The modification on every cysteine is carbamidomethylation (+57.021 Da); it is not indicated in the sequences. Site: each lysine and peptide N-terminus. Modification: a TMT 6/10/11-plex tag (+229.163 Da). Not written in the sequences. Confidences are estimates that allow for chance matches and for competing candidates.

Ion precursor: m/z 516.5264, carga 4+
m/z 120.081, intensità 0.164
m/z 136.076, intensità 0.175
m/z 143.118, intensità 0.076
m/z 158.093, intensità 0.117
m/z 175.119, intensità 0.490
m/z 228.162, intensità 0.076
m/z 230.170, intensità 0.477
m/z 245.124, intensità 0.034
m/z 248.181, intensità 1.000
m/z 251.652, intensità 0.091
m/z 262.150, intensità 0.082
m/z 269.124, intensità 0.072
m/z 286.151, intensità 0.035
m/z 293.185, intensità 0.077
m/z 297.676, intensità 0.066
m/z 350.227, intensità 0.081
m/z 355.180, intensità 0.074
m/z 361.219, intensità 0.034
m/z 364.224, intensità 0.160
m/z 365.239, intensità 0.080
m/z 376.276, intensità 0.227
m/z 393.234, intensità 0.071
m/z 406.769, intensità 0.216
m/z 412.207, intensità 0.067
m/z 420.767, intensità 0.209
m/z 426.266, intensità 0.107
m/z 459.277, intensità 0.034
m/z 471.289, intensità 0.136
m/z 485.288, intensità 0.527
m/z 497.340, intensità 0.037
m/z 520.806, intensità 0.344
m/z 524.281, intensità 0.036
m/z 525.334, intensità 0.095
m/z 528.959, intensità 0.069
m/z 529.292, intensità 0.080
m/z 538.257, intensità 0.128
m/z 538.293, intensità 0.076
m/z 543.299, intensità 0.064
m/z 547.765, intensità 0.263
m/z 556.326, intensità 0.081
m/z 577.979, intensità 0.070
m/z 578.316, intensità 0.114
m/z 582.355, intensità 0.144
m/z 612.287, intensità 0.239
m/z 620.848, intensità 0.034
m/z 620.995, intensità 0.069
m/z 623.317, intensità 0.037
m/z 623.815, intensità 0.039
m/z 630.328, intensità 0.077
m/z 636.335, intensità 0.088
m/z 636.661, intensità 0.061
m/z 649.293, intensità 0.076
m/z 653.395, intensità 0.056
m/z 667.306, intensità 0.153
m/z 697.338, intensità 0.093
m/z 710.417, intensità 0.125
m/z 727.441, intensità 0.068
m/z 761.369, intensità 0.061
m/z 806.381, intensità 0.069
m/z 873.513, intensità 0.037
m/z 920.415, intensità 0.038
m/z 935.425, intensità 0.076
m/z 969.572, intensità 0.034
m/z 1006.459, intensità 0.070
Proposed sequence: RGVGAGLEAAERESFER, secure, 99%
Chemical formula: C84[13C]4H144N27[15N]O29 | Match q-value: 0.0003 | Neutral mass: 2062.076 Da | Order taken from the database: R1-V3, G4-A5, F15-E16
Fragment assignments: 485.288: b8++ | 175.119: y1 | 230.170: tag ion | 520.806: b9++ | 547.765: y9++ | 612.287: y10++ | 420.767: b7++ | 120.081: Imm-F | 364.224: b6++ | 667.306: y5 | 582.355: b4-NH3 | 538.257: y4 | 710.417: b6-NH3 | 158.093: y1-NH3 | 426.266: b2-NH3 | 525.334: b3-NH3 | 697.338: y12++ | 556.326: b10++ | 630.328: b16+++ | 649.293: y5-H2O | 935.425: y7-NH3 | 538.293: b14+++ | 1006.459: y8-NH3 | 806.381: y6-NH3 | 727.441: b6 | 412.207: y6++ | 761.369: y14++ | 653.395: b5-NH3 | 286.151: y2-H2O | 969.572: b8 | 620.848: b11++

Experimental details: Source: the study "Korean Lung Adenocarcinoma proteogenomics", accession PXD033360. The biological material was derived from Homo sapiens. The sample: material: lung tissue; clinical group: never-smoker lung adenocarcinoma without EGFR or ALK alteration; extract: tryptic peptides, high-pH reversed-phase fraction, global proteome; fraction: 20. Proteins were cut into peptides with trypsin. Which instrument and fragmentation? Q Exactive and HCD.